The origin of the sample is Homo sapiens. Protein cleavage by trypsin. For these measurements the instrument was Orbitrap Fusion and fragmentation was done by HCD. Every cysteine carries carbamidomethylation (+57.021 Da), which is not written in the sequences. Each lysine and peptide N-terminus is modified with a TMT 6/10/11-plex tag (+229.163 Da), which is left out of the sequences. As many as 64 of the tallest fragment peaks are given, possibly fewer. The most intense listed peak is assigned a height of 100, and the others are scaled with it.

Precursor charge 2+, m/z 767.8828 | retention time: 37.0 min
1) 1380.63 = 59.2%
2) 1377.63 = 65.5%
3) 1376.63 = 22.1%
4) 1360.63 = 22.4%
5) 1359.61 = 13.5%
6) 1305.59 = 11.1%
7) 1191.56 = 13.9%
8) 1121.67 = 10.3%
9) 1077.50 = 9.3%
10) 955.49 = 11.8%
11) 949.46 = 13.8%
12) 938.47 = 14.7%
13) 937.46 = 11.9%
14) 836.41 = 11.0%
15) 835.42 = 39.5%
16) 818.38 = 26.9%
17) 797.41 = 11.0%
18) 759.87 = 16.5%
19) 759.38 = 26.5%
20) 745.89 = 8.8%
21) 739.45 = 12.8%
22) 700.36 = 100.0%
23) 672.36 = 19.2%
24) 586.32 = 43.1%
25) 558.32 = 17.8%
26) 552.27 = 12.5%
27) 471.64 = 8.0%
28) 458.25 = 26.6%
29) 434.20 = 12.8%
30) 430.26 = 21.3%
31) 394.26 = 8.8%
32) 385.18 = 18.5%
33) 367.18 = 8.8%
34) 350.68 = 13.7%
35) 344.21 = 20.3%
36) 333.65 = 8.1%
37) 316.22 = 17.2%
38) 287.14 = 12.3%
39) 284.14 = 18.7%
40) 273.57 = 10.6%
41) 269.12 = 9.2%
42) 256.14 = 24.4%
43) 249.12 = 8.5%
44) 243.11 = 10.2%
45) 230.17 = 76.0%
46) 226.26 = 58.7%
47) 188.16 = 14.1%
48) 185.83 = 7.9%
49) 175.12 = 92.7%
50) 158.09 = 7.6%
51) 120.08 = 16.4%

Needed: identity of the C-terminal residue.
That is arginine (R).

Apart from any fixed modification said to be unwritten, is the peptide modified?
None to report.

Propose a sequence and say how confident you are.
NNQNPWTFER 99%

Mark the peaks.
120.08 imm. F | 158.09 y1-NH3 | 175.12 y1 | 230.17 whole tag | 243.11 internal NQ | 249.12 internal TF | 256.14 internal PW-CO | 284.14 internal PW | 287.14 y2-NH3 | 316.22 a1 | 344.21 b1 | 367.18 internal PWT-H2O | 385.18 internal PWT | 430.26 a2 | 434.20 y3-NH3 | 458.25 b2 | 552.27 y4 | 558.32 a3 | 586.32 b3 | 672.36 a4 | 700.36 b4 | 759.38 parent-NH3 2+ | 797.41 b5 | 818.38 y6-NH3 | 835.42 y6 | 949.46 y7 | 1077.50 y8 | 1191.56 y9 | 1360.63 b9

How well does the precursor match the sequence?
Theoretical m/z 767.8836; mass error -1.1 ppm.